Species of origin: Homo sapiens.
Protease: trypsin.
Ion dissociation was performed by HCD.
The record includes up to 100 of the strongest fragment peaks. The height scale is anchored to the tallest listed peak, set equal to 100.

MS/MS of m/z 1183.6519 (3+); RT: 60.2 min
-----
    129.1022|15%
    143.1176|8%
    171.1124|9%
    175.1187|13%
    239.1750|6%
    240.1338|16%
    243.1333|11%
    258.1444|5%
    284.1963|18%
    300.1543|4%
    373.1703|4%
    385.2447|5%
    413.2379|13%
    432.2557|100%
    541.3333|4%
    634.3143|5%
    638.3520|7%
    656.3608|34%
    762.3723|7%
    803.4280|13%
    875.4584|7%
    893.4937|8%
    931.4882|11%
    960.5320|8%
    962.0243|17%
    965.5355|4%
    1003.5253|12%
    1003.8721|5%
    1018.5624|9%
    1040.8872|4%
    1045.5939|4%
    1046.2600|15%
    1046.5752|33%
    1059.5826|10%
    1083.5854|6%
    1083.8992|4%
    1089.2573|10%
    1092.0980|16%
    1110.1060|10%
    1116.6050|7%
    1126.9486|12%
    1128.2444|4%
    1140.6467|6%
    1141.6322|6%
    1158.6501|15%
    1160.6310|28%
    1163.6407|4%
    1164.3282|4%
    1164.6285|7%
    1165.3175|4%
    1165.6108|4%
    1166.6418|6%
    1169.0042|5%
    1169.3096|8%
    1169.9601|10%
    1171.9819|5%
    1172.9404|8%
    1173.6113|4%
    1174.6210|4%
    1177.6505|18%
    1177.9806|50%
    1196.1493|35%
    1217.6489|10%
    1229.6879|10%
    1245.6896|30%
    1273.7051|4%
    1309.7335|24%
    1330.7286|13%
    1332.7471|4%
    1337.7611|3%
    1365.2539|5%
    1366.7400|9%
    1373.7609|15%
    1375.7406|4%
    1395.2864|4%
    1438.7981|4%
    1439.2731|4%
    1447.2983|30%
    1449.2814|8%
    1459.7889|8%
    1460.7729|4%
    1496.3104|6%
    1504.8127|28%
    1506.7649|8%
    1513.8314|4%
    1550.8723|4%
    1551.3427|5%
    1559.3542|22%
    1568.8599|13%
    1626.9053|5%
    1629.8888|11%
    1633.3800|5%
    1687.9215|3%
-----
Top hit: GLLEKDFQKVAHFIHRGIELTLQIQSDTGVR (0.99)
Chemical formula: C159H258N46O46; Theoretical neutral mass: 3547.9263 Da; Precursor mass error: +2.1 ppm; From protein: Serine hydroxymethyltransferase, cytosolic (SHMT1, P34896); Position in protein: 412-442; Species: Homo sapiens; Observed mass: 3547.934 Da
Identified fragments: y1 at 175.12, y4 at 432.26, y6 at 634.31, y7 at 762.37, y8 at 875.46, y9 at 1003.53, y10 at 1116.61, y11 at 1217.65, y12 at 1330.73, y13 at 1459.79, y15 at 1629.89, y16++ at 893.49, y17++ at 962.02, y18++ at 1018.56, y19++ at 1092.10, y20++ at 1160.63, y21++ at 1196.15, y22++ at 1245.69, y23++ at 1309.73, y24++ at 1373.76, y25++ at 1447.30, y26++ at 1504.81, y27++ at 1568.86, y28++ at 1633.38, y28+++ at 1089.26, y29+++ at 1126.95, b2 at 171.11, b3 at 284.20, b4 at 413.24, b5 at 541.33, b6 at 656.36, b7 at 803.43, b8 at 931.49, b9 at 1059.58, b10 at 1158.65, b11 at 1229.69, b12 at 1366.74, b13 at 1513.83, b14 at 1626.91, b16++ at 960.53, b18++ at 1045.59, b19++ at 1110.11, b20++ at 1166.64, b22++ at 1273.71, b23++ at 1337.76, b27++ at 1559.35, b30++ at 1687.92, y19-NH3++ at 1083.59, y24-NH3++ at 1365.25, y25-NH3++ at 1438.80, y26-NH3++ at 1496.31, b6-H2O at 638.35, b10-H2O at 1140.65, b10-NH3 at 1141.63, a2 at 143.12, a4 at 385.24, prec-H2O+++ at 1177.65, prec-NH3+++ at 1177.98, internal EK-H2O at 240.13, internal LE at 243.13, internal EK at 258.14, internal GIE at 300.15, internal EKD at 373.17